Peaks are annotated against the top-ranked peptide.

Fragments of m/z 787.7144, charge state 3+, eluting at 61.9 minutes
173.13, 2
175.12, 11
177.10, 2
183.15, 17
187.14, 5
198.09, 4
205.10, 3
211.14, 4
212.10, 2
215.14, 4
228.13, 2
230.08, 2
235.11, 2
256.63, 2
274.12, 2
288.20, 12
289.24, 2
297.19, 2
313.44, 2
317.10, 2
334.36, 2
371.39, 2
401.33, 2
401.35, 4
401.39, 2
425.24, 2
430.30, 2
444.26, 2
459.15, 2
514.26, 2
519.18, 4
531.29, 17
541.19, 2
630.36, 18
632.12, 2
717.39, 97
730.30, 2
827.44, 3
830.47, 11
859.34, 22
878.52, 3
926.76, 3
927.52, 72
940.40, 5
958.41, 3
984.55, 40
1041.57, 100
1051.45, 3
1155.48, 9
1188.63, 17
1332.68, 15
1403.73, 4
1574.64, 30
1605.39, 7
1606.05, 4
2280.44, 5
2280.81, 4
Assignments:
* 175.12 = y1 +R
* 288.20 = y2 +L
* 531.29 = y4 +NE
* 630.36 = y5 +V
* 717.39 = y6 +S
* 830.47 = y7 +I
* 927.52 = y8 +P
* 984.55 = y9 +G
* 1041.57 = y10 +G
* 1188.63 = y11 +F
* 1332.68 = y13 +GS
* 1403.73 = y14 +A
* 215.14 = b2 +IT
* 859.34 = b9
* 958.41 = b10 +V
* 514.26 = y4-17
* 940.40 = b10-18
* 1155.48 = b13-18
* 187.14 = a2
* 177.10 = internal FG-28
* 183.15 = internal PI-28
* 205.10 = internal FG
* 211.14 = internal PI
* 212.10 = internal GGP
* 228.13 = internal VAG
* 230.08 = internal ND
* 235.11 = internal SF
Best hit: ITGENDGGDVAGSFGGPISVNELR - 99%
Formula: C99H157N29O38; Monoisotopic mass: 2360.1244 Da; Error: -1.3 ppm; Share of listed intensity explained: 82%; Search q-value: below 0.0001; Order not fixed by the main ion series: I1-T2, G3-D9, G12-S13, N21-E22

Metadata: The sample derives from Schistosoma mansoni. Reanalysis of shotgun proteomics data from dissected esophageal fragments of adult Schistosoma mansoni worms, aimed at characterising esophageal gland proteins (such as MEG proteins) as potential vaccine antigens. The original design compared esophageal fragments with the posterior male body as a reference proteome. The sample: material: esophageal fragment of adult worm; time: adult, 45 days after mouse infection. Proteins were subjected to digestion with trypsin. Measured on Q Exactive HF.